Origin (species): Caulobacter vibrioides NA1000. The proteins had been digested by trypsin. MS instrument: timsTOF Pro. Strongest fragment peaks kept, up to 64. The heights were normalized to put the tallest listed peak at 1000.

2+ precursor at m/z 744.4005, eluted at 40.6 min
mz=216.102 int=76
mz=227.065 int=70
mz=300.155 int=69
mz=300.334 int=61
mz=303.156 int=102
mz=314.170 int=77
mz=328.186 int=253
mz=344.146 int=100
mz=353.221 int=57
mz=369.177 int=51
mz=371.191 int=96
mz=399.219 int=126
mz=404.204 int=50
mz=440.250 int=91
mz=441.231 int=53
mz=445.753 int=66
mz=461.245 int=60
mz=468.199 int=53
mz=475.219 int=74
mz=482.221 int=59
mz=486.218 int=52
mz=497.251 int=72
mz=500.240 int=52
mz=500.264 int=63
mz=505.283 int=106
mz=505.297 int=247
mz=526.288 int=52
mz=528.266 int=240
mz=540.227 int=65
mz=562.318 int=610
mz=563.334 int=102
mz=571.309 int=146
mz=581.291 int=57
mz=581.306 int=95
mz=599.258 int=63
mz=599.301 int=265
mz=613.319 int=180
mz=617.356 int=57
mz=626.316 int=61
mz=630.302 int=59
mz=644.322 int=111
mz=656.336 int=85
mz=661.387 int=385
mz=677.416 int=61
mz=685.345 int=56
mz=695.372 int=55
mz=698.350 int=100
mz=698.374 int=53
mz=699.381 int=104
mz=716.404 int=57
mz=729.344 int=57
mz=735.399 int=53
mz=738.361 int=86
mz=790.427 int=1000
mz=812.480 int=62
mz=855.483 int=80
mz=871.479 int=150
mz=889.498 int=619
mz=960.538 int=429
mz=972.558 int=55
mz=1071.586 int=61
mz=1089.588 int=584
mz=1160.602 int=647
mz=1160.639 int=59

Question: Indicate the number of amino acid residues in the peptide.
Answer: 15 residues long.

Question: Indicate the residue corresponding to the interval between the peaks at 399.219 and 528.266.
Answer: The separation is 129.047, consistent with glutamate (E) at residue mass 129.043.

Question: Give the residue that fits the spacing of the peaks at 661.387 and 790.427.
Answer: gap=129.040; residue=glutamate (E); residue mass=129.043

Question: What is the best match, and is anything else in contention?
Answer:
1. DVLAEAVEVGGSTLK [0.99]

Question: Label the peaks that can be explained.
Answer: 790.427 (y8) | 1160.602 (y12) | 889.498 (y9) | 562.318 (y6) | 1089.588 (y11) | 960.538 (y10) | 661.387 (y7) | 599.301 (b6) | 328.186 (b3) | 505.297 (y5) | 528.266 (b5) | 871.479 (y9-H2O) | 571.309 (a6) | 399.219 (b4) | 371.191 (int(AEAV)) | 314.170 (int(LAE)) | 300.155 (int(EAV)) | 1071.586 (y11-H2O) | 581.291 (b6-H2O) | 698.374 (b7) | 735.399 (precursor-H2O^2)

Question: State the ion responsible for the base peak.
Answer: The peak at m/z 790.427 is y8: the last 8 residues (EVGGSTLK), charge 1+.

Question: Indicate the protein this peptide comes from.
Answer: Formamidopyrimidine-DNA glycosylase (mutM, B8GVY4), residues 220 to 234.

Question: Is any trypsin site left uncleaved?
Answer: Zero.

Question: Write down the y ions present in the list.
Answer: y5, y6, y7, y8, y9, y10, y11 and y12.